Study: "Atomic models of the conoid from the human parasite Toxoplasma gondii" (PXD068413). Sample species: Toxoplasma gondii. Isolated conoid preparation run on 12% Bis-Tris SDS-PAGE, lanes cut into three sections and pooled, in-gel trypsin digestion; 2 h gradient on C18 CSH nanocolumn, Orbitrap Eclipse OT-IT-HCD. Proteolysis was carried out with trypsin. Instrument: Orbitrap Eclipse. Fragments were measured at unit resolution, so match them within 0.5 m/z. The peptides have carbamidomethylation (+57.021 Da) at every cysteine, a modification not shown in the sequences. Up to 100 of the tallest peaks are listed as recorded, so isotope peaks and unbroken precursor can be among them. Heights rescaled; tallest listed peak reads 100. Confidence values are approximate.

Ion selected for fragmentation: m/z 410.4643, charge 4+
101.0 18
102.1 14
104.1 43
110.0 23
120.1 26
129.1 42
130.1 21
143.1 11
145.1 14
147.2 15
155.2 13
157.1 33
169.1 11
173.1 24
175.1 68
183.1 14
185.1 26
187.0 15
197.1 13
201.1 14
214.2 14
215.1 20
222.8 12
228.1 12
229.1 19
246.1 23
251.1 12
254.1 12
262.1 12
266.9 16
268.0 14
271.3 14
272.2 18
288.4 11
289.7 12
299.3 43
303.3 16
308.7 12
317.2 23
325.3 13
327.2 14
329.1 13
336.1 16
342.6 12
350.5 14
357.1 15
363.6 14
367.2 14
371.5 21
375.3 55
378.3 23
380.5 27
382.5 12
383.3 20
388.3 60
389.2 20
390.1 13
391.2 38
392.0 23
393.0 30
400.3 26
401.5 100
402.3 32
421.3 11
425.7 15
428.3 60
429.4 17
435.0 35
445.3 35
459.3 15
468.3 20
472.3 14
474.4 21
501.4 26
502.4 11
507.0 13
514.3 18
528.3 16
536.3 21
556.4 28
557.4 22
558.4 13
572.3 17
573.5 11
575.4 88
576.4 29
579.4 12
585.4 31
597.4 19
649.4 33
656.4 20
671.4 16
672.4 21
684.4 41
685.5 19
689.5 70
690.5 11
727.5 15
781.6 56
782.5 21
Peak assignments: 175.1 [y_1 +R], 303.3 [y_2 +K], 597.4 [y_4 +FF], 781.6 [y_6 +PS], 435.0 [y_7^2 +S], 507.0 [y_9^2 +GS], 228.1 [b_2 +RA], 299.3 [b_3 +A], 428.3 [b_4 +E], 556.4 [b_5 +Q], 157.1 [y_1-18], 579.4 [y_4-18], 129.1 [a_1], 684.4 [y_5 or b_7], 120.1 [imm F], 429.4 [b_4 M+1], 782.5 [y_6 M+1]
Proposed peptide: RAAEQAGSSPSFFKR, probability 99%
PTMs: none
Calculated monoisotopic mass: 1637.8274 Da
Precursor mass error: +0.4 ppm
Share of listed intensity explained: 23%
Cleavages seen: 10 of 14
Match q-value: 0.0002
Protein match: Mitochondrial inner membrane translocase subunit TIM17, putative (TGME49_312220, S8EUJ4)
Position in protein: 161-175
Protein's organism: Toxoplasma gondii